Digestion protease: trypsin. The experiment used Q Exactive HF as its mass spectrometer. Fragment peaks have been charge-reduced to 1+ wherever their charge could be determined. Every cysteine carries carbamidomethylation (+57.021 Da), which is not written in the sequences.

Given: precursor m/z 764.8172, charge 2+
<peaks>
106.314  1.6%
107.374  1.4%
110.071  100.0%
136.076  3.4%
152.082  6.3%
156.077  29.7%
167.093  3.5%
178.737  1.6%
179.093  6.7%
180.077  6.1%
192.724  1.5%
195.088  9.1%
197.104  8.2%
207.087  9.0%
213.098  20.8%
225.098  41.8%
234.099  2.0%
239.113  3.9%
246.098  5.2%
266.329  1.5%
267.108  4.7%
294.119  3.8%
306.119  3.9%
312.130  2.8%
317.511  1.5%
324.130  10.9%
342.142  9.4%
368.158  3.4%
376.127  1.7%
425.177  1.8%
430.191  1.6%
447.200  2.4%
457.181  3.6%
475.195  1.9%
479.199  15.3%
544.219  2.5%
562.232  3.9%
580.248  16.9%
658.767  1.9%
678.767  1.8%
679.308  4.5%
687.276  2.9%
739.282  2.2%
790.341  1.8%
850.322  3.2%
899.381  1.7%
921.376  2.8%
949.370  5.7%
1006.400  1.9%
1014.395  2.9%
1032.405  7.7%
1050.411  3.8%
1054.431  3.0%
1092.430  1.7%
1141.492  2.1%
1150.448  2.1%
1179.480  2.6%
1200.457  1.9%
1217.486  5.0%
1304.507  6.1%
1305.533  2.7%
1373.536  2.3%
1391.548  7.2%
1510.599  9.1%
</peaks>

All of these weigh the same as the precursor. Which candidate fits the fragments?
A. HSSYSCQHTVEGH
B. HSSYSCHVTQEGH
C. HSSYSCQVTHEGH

Candidate C: HSSYSCQVTHEGH.

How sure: 99%
Peaks accounted for: 110.071 = immonium H; 136.076 = immonium Y; 156.077 = y1; 195.088 = y2-18; 197.104 = a2; 207.087 = b2-18; 213.098 = y2; 225.098 = b2; 239.113 = int TH; 267.108 = int HE; 294.119 = b3-18; 312.130 = b3; 324.130 = y3-18; 342.142 = y3; 368.158 = int THE; 376.127 = int SCQ; 425.177 = int THEG; 447.200 = a4; 457.181 = b4-18; 475.195 = b4; 479.199 = y4; 544.219 = b5-18; 562.232 = b5; 580.248 = y5; 658.767 = b11^2; 678.767 = b12-17^2; 679.308 = y6; 687.276 = b12^2; 790.341 = y7-17; 850.322 = b7; 949.370 = b8; 1032.405 = b9-18; 1050.411 = b9; 1054.431 = y9; 1200.457 = y10-17; 1217.486 = y10; 1304.507 = y11; 1373.536 = b12; 1391.548 = y12